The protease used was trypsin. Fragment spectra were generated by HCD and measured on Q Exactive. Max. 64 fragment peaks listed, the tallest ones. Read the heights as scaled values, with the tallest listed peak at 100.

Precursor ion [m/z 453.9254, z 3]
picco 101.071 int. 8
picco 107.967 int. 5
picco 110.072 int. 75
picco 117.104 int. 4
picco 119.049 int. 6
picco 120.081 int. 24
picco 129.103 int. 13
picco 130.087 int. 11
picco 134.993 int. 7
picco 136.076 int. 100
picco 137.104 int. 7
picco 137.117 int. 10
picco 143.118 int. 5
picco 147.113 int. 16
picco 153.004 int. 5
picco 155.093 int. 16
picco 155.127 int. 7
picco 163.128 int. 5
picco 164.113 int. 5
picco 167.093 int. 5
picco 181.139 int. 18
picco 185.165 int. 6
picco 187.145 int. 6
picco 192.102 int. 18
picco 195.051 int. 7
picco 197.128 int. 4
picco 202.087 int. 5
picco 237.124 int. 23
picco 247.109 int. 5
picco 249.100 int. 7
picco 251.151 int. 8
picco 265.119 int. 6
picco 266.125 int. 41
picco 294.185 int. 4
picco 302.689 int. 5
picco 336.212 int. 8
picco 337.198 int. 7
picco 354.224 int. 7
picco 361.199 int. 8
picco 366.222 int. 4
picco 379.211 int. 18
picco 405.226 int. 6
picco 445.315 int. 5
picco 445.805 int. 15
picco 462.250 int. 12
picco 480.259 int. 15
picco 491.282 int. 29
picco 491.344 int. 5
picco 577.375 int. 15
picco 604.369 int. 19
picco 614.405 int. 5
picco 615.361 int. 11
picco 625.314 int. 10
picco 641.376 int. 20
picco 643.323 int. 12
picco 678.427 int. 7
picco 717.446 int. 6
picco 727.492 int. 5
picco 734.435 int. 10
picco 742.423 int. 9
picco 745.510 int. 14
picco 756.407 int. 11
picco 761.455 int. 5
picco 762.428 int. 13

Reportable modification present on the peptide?
Yes, it has a heavy SILAC label on K11.

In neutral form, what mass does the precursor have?
Computed: 1358.754 Da. Method: (m/z − 1.00728) × 3.

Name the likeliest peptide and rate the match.
HQITYLIHQAK[Label:13C(6)15N(2)], probability 99%

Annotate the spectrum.
imm. Q 101.071, imm. H 110.072, imm. Y 136.076, y1-H2O 137.117, y1 155.127, int(TY-CO) 237.124, int(TY-H2O) 247.109, b2-NH3 249.100, int(IH) 251.151, int(TY) 265.119, b2 266.125, y5++ 302.689, y3-H2O 336.212, y3-NH3 337.198, y3 354.224, b3-H2O 361.199, b3 379.211, b4-H2O 462.250, b4 480.259, y4 491.282, y5 604.369, b5-H2O 625.314, b5 643.323, y6 717.446, b6 756.407

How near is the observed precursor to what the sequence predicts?
The calculated m/z is 453.9256, so the error is -0.5 ppm.

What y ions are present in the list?
y1, y3, y4, y5 and y6.

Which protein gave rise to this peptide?
Proline-rich protein PRCC (PRCC, Q92733), residues 455 to 465.

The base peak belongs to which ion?
The ion observed at m/z 136.076 is imm. Y. It represents the immonium ion of tyrosine.